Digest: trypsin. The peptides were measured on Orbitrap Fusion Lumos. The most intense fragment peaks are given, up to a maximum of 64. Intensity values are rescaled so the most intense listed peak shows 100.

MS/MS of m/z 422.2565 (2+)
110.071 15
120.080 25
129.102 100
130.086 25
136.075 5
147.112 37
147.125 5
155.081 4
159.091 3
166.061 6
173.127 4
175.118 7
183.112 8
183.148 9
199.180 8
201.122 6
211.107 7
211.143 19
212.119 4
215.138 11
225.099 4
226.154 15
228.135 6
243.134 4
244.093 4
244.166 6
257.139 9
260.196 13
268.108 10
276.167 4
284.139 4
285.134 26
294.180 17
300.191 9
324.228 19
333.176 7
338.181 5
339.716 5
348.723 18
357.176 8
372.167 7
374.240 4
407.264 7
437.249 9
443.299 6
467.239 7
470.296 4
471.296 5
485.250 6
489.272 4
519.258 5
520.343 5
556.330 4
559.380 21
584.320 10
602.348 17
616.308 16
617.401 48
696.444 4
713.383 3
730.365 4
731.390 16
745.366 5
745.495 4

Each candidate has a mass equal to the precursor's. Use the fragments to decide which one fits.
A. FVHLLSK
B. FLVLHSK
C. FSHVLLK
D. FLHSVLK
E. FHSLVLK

E, i.e. FHSLVLK. Matched fragment ions of the b and y series: 3 for A, 3 for B, 6 for C, 7 for D and 9 for E.

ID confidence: 99%
Identified fragments: imm(H) (110.071), imm(F) (120.080), y1-H2O (129.102), y1-NH3 (130.086), y1 (147.112), a2 (257.139), y2 (260.196), b2 (285.134), internal SLV (300.191), internal HSL (338.181), y6-H2O++ (339.716), y6++ (348.723), b3 (372.167), internal HSLV (437.249), b4-H2O (467.239), b4 (485.250), y5 (559.380), b5 (584.320), y6 (696.444)